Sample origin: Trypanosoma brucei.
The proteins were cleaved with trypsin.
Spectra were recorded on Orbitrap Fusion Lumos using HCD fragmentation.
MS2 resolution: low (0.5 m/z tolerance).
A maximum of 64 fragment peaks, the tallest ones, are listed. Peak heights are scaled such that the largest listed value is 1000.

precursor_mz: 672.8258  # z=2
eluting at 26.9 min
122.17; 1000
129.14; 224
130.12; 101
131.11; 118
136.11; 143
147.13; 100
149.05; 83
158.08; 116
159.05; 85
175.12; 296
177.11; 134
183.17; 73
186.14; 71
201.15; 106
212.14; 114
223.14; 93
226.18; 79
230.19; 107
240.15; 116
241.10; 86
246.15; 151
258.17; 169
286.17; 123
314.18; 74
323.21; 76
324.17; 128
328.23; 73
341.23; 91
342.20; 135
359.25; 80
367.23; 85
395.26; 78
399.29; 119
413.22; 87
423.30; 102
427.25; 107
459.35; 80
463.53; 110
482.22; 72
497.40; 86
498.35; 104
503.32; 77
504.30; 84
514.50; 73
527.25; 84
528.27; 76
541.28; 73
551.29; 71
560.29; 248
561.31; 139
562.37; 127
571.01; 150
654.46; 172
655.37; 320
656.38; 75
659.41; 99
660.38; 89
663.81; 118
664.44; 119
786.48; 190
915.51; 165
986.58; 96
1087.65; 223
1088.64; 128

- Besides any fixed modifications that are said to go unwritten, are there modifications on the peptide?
  No modifications to list.

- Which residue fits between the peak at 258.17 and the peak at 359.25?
  Taking the difference yields 101.08, in agreement with threonine (T), residue mass 101.05.

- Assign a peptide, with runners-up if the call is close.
  QETAENPATLDR
Estimated confidence: very strong

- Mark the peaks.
  m/z 655.37: b6-H2O or y6-NH3
m/z 175.12: y1
m/z 1087.65: y10
m/z 786.48: y7
m/z 258.17: b2
m/z 915.51: y8
m/z 342.20: b3-NH3
m/z 1088.64: y10 M+1
m/z 663.81: prec-H2O^2
m/z 240.15: b2-H2O
m/z 230.19: a2
m/z 986.58: y9
m/z 341.23: b3-H2O
m/z 413.22: b4-NH3
m/z 504.30: y4
m/z 359.25: b3
m/z 541.28: b5-H2O

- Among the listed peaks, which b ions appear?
  b2 and b3.

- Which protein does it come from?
  Uncharacterized protein (Tb10.61.0190, Q387Q6), residues 739 to 750.

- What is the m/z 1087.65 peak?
  The ion y10 accounts for m/z 1087.65: the last 10 residues (TAENPATLDR), charge 1+.